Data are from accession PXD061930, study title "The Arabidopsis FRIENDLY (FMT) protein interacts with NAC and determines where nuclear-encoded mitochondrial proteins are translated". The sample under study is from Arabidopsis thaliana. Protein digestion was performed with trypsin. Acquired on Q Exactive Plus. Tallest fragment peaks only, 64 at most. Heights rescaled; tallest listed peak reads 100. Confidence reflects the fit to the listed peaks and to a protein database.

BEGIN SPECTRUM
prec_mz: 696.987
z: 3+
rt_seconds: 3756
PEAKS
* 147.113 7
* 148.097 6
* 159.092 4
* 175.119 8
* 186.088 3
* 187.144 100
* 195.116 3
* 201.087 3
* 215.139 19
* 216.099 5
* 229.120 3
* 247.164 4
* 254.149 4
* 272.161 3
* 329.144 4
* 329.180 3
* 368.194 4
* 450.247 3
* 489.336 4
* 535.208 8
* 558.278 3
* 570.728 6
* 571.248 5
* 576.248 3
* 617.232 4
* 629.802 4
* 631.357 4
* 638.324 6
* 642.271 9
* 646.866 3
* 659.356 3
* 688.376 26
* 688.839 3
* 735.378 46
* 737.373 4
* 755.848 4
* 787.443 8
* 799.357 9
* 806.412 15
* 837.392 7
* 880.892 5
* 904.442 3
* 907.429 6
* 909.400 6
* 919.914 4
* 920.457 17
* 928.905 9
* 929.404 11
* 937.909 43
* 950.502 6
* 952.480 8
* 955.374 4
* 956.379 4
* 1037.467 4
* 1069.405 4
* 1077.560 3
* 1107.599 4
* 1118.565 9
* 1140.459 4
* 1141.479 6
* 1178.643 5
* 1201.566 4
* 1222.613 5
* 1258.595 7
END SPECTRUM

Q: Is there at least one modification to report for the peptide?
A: The answer is no.

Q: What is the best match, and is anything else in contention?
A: {"TLGGYSDHGGSHNAPSTFGAR": 0.99}

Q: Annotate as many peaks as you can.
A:
187.144: a2
735.378: y7
937.909: y19++
215.139: b2
920.457: y9
806.412: y8
929.404: y19-NH3++
799.357: y16++
642.271: b13++
928.905: y19-H2O++
175.119: y1
1258.595: y13
909.400: y18++
638.324: y6
880.892: y17++
755.848: y15++
368.194: y7++
629.802: y13++
254.149: b3-H2O
1201.566: y12
329.180: b4
272.161: b3
576.248: b12-H2O++
450.247: y4
186.088: internal NA